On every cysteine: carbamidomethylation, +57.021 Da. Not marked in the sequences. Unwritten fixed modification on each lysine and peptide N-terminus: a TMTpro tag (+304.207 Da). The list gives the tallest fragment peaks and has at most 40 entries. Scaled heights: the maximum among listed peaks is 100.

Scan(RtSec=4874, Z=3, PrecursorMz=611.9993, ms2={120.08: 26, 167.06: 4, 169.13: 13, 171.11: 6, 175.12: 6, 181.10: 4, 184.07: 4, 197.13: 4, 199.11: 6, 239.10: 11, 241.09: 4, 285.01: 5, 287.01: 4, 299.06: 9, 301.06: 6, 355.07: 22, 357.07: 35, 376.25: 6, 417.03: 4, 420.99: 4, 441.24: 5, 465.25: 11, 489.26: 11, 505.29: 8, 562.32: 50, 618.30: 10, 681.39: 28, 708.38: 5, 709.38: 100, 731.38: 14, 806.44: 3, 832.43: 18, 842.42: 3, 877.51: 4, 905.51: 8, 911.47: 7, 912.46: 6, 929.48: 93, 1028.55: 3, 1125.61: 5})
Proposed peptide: AEGFPVPTIEWQR
Estimated confidence: near certain
Matched intensity: 79%; Bond coverage: 11 of 12; From protein: Papilin (Papln, Q9EPX2); Protein positions: 1067-1079; Observed mass: 1832.976 Da; Order not fixed by the main ion series: W11-Q12
What each peak is: y1 (175.12), y3 (489.26), y4 (618.30), y5 (731.38), y6 (832.43), y7 (929.48), y7 2+ (465.25), y8 (1028.55), y9 (1125.61), b1 (376.25), b2 (505.29), b3 (562.32), b4 (709.38), b5 (806.44), b6 (905.51), y7-H2O (911.47), y7-NH3 (912.46), a4 (681.39), a6 (877.51), internal PV-CO (169.13), internal PT-CO (171.11), internal PT-H2O (181.10), internal PV (197.13), internal PT (199.11), internal PTIE (441.24), Imm-F (120.08)

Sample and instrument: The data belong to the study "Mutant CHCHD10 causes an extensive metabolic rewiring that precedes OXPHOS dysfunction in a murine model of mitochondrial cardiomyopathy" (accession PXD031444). Source organism: Mus musculus. Conditions of this sample: material: heart. The proteins had been digested by trypsin. Instrument: Orbitrap Fusion Lumos; fragmentation: HCD.